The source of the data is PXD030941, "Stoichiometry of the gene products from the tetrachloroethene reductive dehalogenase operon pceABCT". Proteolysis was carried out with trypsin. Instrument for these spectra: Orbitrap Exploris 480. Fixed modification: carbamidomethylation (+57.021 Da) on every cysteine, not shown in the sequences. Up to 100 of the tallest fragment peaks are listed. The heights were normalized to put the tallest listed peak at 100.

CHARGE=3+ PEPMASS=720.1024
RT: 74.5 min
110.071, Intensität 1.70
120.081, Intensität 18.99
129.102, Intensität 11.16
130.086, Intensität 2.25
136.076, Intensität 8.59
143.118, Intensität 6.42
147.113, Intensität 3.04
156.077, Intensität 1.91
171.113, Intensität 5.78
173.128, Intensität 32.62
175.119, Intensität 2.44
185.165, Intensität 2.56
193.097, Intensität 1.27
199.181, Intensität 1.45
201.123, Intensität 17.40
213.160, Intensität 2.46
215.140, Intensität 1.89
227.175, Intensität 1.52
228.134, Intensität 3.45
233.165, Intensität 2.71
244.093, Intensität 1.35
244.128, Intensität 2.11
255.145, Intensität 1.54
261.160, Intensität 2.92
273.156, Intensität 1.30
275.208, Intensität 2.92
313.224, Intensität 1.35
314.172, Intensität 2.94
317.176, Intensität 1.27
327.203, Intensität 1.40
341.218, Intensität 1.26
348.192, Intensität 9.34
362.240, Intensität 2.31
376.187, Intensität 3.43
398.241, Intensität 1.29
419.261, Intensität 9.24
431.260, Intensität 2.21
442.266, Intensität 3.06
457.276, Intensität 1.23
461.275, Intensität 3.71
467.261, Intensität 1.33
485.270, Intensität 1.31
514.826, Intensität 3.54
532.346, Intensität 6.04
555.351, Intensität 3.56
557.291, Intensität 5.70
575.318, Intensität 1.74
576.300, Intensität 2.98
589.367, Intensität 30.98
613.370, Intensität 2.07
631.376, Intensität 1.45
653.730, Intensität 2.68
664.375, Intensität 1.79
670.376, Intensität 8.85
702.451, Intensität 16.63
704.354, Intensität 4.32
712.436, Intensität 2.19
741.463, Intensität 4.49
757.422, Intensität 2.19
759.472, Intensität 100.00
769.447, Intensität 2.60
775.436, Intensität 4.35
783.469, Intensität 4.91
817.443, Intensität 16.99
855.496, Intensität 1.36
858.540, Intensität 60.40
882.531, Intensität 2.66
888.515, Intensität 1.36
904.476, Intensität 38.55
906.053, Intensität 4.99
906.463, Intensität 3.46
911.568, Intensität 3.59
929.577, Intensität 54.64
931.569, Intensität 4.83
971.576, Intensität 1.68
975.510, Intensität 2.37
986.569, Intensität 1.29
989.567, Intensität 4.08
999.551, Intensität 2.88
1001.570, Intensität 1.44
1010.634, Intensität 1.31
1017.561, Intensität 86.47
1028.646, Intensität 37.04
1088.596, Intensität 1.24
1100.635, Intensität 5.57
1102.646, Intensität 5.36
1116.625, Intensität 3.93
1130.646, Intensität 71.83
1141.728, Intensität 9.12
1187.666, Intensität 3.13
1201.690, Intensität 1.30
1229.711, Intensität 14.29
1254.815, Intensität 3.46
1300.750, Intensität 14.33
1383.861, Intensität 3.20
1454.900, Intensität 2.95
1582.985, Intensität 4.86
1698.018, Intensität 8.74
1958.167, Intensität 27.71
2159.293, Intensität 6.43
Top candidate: SIFLDKAEILVAVGLGLGSKK
Conf.: 0.99
PTMs: none | Molecular formula: C100H172N24O28 | Bond coverage: 19 of 20 | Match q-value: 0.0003
Annotated peaks: 120.08 is F immonium; 129.10 is y1-H2O; 130.09 is y1-NH3; 143.12 is int VA-CO; 147.11 is y1; 171.11 is int VA; 173.13 is a2; 185.17 is int LV-CO; 199.18 is int IL-CO; 201.12 is b2; 213.16 is int LV; 227.18 is int IL; 228.13 is int AVG; 233.17 is int IF-CO; 244.13 is int DK; 255.15 is int GSK-H2O; 261.16 is int IF; 273.16 is int GSK; 275.21 is y2; 314.17 is int AEI; 327.20 is int VAVG; 341.22 is int AVGL; 348.19 is b3; 362.24 is y3; 376.19 is int FLD; 419.26 is y4; 442.27 is int KAEI; 461.28 is b4; 514.83 is y11++; 532.35 is y5; 576.30 is b5; 589.37 is y6; 702.45 is y7; 741.46 is y8-H2O; 757.42 is b7-H2O; 759.47 is y8; 775.44 is b7; 858.54 is y9; 904.48 is b8; 906.05 is y18++; 911.57 is y10-H2O; 929.58 is y10; 989.57 is a9; 999.55 is b9-H2O; 1010.63 is y11-H2O; 1017.56 is b9; 1028.65 is y11; 1102.65 is a10; 1130.65 is b10; 1141.73 is y12; 1229.71 is b11; 1254.82 is y13; 1300.75 is b12; 1383.86 is y14; 1454.90 is y15; 1582.99 is y16; 1698.02 is y17; 1958.17 is y19